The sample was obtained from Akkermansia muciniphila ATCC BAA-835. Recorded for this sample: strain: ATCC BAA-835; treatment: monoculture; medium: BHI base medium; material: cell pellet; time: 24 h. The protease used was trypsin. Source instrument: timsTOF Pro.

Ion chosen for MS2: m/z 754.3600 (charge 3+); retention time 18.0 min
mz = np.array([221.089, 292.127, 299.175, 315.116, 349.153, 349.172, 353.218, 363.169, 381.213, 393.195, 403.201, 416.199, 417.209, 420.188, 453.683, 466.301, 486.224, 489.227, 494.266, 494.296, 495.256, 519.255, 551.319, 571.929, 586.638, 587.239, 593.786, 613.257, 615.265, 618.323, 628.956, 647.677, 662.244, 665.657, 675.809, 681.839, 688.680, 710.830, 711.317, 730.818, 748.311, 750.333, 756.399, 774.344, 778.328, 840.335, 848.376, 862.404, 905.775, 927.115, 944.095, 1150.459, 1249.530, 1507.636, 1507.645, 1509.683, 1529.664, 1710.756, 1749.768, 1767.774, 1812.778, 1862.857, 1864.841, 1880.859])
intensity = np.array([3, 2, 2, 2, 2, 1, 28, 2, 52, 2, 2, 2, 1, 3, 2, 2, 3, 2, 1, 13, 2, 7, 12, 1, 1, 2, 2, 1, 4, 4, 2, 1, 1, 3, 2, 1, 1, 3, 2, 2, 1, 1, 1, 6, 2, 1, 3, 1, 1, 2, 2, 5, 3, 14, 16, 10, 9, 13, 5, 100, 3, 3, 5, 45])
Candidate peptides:
1. [Glu->pyro-Glu]-EGVILGYQAVVNEEYEHDSK: 0.75
Measured neutral mass: 2260.058 Da
What each peak is: 221.089 is internal-GY, 292.127 is internal-YQ, 349.172 is y3+, 353.218 is a4+, 381.213 is b4+, 420.188 is internal-GYQA, 466.301 is a5+, 486.224 is y4+, 494.296 is b5+, 551.319 is b6+, 615.265 is y5+, 774.344 is y13++, 778.328 is y6+, 1150.459 is y9+, 1249.530 is y10+, 1529.664 is y13-H2O+, 1710.756 is y14+, 1749.768 is y15-H2O+, 1767.774 is y15+, 1862.857 is y16-H2O+, 1880.859 is y16+